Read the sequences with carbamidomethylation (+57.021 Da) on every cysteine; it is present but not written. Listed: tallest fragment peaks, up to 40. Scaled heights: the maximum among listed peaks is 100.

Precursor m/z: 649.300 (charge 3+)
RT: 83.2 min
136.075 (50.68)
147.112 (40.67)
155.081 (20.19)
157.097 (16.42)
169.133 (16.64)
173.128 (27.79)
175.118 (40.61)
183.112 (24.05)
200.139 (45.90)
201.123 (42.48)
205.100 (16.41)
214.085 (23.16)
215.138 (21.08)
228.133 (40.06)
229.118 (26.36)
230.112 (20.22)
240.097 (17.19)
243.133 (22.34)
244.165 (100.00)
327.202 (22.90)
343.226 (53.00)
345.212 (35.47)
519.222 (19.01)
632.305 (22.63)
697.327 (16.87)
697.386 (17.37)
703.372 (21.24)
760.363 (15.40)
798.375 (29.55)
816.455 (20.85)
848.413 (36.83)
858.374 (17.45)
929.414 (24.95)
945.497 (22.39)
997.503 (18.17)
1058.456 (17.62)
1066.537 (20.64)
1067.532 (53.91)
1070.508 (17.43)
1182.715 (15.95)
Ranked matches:
- TYRFETMEQQLCDPK: 99%
Theoretical neutral mass: 1944.8710 Da; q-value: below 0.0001; Protein match: Ubiquitin-like modifier-activating enzyme 6 (UBA6, A0A671UDF8); Species: Sparus aurata; Residues the ladder does not order: T1-E5, C12-D13
Peak labels: [(147.112, "y1"), (244.165, "y2"), (519.222, "y4"), (632.305, "y5"), (760.363, "y6"), (697.327, "b5"), (798.375, "b6"), (929.414, "b7"), (1058.456, "b8"), (136.075, "immonium Y")]

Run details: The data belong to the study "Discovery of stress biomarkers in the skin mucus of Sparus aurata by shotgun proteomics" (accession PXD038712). The material is from Sparus aurata. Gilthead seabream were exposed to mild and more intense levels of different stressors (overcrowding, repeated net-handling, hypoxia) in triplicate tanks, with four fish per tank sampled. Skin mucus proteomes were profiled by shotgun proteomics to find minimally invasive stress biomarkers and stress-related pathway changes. Sample details: material: skin mucus; treatment: hypoxia. For digestion, trypsin was used. Spectra were acquired on Q Exactive.